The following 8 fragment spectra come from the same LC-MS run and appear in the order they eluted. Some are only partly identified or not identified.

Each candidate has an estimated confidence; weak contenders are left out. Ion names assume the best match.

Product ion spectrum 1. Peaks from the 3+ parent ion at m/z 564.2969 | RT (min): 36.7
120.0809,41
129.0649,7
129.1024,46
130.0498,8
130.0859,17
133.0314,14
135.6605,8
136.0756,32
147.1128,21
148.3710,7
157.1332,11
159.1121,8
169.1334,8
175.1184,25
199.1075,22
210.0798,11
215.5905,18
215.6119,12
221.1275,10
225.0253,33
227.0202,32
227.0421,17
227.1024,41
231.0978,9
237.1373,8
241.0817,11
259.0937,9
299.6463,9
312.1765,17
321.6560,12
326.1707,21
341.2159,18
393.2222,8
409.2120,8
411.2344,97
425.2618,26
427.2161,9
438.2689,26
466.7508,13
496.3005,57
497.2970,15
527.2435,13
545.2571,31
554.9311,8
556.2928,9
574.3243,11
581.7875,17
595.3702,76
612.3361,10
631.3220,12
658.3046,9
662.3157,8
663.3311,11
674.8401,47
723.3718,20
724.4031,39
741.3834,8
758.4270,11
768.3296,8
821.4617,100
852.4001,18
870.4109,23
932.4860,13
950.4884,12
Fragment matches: 175.1184 y1 +R, 312.1765 y2 +H, 425.2618 y3 +I, 496.3005 y4 +A, 595.3702 y5 +V, 724.4031 y6 +E, 821.4617 y7 +P, 411.2344 y7²⁺, 950.4884 y8 +E, 259.0937 b2 +[Acetyl]-DT, 545.2571 b5 +GKT, 321.6560 b6²⁺ +P, 741.3834 b7 +V, 870.4109 b8 +E, 932.4860 y8-H2O, 466.7508 y8-H2O²⁺, 758.4270 y14-H2O²⁺, 241.0817 b2-H2O, 527.2435 b5-H2O, 723.3718 b7-H2O, 852.4001 b8-H2O, 130.0498 a1, 231.0978 a2, 199.1075 int(TP), 227.1024 int(EP), 326.1707 int(PVE), 427.2161 int(TPVE)
Peptide candidates:
1) [Acetyl]-DTGKTPVEPEVAIHR | high
Theoretical neutral mass: 1689.8686 Da; Cleavages seen: 11 of 14; From protein: Small ribosomal subunit protein uS10 (Rps20, P60867)

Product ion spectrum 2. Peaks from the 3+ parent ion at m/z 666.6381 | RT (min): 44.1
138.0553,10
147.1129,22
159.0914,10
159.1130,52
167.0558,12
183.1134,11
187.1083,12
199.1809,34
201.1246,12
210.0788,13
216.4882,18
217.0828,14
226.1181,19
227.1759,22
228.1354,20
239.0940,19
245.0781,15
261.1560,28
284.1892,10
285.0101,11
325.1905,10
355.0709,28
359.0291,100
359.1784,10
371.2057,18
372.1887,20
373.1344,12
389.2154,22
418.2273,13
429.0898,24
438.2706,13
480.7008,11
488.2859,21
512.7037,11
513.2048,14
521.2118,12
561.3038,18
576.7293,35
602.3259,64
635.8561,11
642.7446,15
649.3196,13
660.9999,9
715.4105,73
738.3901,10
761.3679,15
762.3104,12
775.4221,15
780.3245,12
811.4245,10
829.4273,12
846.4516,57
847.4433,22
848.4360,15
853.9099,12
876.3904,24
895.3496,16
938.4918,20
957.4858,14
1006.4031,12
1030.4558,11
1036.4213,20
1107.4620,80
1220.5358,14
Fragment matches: 147.1129 y1 +K, 261.1560 y2 +N, 389.2154 y3 +Q, 488.2859 y4 +V, 602.3259 y5 +N, 715.4105 y6 +L, 846.4516 y7 +M, 780.3245 b6, 895.3496 b7 +D, 512.7037 b8²⁺ +E, 576.7293 b9²⁺ +Q, 371.2057 y3-H2O, 372.1887 y3-NH3, 829.4273 y7-NH3, 957.4858 y8-NH3, 762.3104 b6-H2O, 373.1344 int(DEQ)
Peptide candidates:
1) M[Oxidation]SMK[Carboxymethyl]EVDEQMLNVQNK | very low
2) MSM[Oxidation]K[Carboxymethyl]EVDEQMLNVQNK | very low
The fragments leave the site open.

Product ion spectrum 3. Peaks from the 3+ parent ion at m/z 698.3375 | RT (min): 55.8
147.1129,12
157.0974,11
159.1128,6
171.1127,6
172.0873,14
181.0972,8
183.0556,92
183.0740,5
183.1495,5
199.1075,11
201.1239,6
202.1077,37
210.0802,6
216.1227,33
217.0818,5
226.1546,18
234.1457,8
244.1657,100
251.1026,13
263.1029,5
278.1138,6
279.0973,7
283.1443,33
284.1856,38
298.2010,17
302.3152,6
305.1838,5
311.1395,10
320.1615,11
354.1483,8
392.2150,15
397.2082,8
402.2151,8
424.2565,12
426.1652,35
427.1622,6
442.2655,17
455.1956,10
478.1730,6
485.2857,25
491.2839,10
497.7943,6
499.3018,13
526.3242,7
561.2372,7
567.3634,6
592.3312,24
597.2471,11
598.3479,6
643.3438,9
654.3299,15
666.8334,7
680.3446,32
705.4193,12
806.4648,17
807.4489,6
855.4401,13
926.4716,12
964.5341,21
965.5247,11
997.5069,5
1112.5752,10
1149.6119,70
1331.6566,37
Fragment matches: 147.1129 y1 +K, 305.1838 y3 +SA, 392.2150 y4 +S, 491.2839 y5 +V, 592.3312 y6 +T, 705.4193 y7 +L, 806.4648 y8 +T, 964.5341 y10 +GT, 1149.6119 y12 +GQ, 201.1239 y2-NH3
Peptide candidates:
1) GSTSFDYWGQGTTLTVSSAK | high
Theoretical neutral mass: 2091.9749 Da; Cleavages seen: 9 of 19; From protein: MAb 31C6 heavy chain (HC, A0A0B6VMB2)

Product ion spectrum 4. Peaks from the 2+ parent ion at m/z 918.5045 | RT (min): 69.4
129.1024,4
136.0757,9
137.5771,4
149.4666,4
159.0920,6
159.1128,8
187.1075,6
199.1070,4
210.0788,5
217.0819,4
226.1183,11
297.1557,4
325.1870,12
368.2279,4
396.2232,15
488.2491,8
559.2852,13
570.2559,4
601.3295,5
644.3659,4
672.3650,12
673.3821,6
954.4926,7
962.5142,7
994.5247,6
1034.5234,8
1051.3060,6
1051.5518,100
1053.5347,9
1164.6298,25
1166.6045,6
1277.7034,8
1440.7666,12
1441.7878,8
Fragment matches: 954.4926 y8, 1051.5518 y9 +P, 1164.6298 y10 +L, 1277.7034 y11 +I, 1440.7666 y12 +Y, 297.1557 b3 +APQ, 396.2232 b4 +V, 559.2852 b5 +Y, 672.3650 b6 +I, 1034.5234 y9-NH3, 962.5142 b9-NH3, 368.2279 a4, 226.1183 int(PQ), 325.1870 int(PQV), 488.2491 int(PQVY), 601.3295 int(PQVYI), 136.0757 imm Y
Peptide candidates:
1) APQVYILPPPAE[Carbamidomethyl]QLSR | very low

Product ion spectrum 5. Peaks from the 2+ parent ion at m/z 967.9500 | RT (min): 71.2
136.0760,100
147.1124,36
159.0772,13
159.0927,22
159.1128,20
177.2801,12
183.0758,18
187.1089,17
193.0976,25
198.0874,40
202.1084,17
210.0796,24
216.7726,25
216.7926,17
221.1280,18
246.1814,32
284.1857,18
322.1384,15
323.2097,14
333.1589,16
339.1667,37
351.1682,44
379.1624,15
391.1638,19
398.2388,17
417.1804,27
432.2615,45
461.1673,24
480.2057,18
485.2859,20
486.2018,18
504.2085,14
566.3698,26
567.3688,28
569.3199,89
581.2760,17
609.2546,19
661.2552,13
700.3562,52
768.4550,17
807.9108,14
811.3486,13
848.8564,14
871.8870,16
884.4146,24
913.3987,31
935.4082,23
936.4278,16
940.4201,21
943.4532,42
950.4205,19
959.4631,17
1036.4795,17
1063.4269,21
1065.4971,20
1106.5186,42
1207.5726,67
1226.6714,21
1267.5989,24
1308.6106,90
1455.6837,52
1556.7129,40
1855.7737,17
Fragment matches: 147.1124 y1 +K, 246.1814 y2 +V, 432.2615 y3 +W, 569.3199 y4 +H, 943.4532 y6 +WM[Carbamidomethyl], 1106.5186 y7 +Y, 1207.5726 y8 +T, 1308.6106 y9 +T, 1455.6837 y10 +F, 1556.7129 y11 +T, 159.0772 b2 +AS, 379.1624 b4 +GY, 480.2057 b5 +T, 198.0874 b3-H2O, 609.2546 b6-H2O, 811.3486 b8-H2O, 351.1682 a4, 322.1384 int(GYT), 136.0760 imm Y, 159.0927 imm W
Peptide candidates:
1) ASGYTFTTYWM[Carbamidomethyl]HWVK | very low

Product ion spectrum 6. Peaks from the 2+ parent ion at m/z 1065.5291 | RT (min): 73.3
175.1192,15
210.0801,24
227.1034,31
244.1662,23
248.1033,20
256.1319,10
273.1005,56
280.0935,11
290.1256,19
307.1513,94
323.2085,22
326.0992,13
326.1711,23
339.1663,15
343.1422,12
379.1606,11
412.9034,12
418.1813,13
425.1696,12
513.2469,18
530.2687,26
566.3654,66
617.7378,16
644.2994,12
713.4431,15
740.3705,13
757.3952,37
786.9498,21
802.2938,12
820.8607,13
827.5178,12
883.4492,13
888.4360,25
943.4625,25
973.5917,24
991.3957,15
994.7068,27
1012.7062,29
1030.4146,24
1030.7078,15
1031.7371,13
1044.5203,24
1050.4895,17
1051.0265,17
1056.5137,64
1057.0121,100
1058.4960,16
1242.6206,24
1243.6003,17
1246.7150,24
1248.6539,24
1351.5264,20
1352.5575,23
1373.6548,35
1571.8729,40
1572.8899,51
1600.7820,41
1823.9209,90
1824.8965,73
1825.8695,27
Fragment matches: nothing assigned
Peptide candidates: not identified

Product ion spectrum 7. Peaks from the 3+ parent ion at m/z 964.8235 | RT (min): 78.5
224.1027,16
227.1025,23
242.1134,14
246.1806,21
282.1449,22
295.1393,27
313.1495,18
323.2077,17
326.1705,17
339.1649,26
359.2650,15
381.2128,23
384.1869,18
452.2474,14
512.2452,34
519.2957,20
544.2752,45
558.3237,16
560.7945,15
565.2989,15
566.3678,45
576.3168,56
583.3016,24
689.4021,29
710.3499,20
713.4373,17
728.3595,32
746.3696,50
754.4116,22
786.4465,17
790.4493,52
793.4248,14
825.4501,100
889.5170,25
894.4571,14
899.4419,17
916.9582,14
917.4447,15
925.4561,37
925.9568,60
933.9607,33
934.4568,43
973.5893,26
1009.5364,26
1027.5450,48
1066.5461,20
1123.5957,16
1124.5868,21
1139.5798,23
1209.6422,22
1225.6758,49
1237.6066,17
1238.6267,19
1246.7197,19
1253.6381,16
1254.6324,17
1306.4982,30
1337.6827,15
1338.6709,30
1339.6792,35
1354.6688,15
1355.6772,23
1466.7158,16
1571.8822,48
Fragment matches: nothing assigned
Peptide candidates: unidentified

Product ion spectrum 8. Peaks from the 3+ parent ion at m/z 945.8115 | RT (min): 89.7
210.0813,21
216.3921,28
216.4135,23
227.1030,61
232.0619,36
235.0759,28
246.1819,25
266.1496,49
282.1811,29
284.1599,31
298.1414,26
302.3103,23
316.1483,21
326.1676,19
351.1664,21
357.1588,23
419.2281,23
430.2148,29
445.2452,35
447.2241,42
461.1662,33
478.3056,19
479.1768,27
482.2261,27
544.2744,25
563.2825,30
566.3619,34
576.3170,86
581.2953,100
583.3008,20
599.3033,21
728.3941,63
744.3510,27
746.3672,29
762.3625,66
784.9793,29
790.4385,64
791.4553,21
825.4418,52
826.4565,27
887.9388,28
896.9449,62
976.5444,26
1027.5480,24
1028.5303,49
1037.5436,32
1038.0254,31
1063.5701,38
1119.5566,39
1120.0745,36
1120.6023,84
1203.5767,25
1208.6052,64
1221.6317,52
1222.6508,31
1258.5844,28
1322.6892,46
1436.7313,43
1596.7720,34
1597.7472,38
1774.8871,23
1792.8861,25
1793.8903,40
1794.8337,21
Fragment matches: 246.1819 y2 +VK, 576.3170 y5 +GC[Carbamidomethyl]L, 790.4385 y7 +TL, 976.5444 y9 +SV, 1063.5701 y10 +S, 1120.6023 y11 +G, 1221.6317 y12 +T, 1322.6892 y13 +T, 1436.7313 y15 +GG, 1596.7720 y16 +C[Carbamidomethyl], 1792.8861 y18 +PV, 896.9449 y18²⁺, 1037.5436 y21²⁺ +PLA, 316.1483 b3 +[Acetyl]-TTA, 599.3033 b6 +PSV, 762.3625 b7 +Y, 1774.8871 y18-H2O, 887.9388 y18-H2O²⁺, 1028.5303 y21-H2O²⁺, 1203.5767 y24-NH3²⁺, 227.1030 b2-H2O, 298.1414 b3-H2O, 482.2261 b5-H2O, 581.2953 b6-H2O, 744.3510 b7-H2O, 266.1496 int(PSV-H2O), 282.1811 int(PLA), 284.1599 int(PSV), 357.1588 int(PVC[Carbamidomethyl]), 445.2452 int(YPLA), 447.2241 int(PSVY), 544.2744 int(PSVYP), 1793.8903 y18 M+1
Peptide candidates:
1) [Acetyl]-TTAPSVYPLAPVC[Carbamidomethyl]GGTTGSSVTLGC[Carbamidomethyl]LVK | moderate

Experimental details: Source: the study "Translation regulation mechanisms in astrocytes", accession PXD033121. The sample under study is from Mus musculus. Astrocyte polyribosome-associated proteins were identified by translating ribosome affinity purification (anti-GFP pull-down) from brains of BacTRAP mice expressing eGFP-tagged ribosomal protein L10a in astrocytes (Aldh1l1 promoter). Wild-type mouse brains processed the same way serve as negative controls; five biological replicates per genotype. Digested with trypsin. Recorded with HCD fragmentation (instrument: Q Exactive HF).